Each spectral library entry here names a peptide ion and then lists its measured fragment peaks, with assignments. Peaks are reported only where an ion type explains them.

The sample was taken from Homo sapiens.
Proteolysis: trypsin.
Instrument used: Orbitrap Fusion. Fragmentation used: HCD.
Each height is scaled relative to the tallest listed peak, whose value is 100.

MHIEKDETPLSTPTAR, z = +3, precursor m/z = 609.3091
175.119 12 y1
241.111 10 a2
269.106 40 b2
382.191 22 b3
421.740 23 y8++
444.257 45 y4
545.304 22 y5
632.338 100 y6
745.421 42 y7
842.474 71 y8
Posterior probability: 99%

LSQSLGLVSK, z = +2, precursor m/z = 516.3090
129.102 45 y1-H2O
130.086 15 y1-NH3
147.113 24 y1
173.129 43 a2
201.123 35 b2
234.145 38 y2
258.146 14 int. SLG
333.214 24 y3
371.229 14 int. SLGL
407.246 39 y8-H2O++
503.317 62 y5
616.406 36 y6
685.418 15 y7-H2O
703.438 100 y7
813.476 18 y8-H2O
814.476 31 y8-NH3
831.497 23 y8
900.528 17 y9-H2O
901.511 18 y9-NH3
918.523 93 y9
Posterior probability: 99%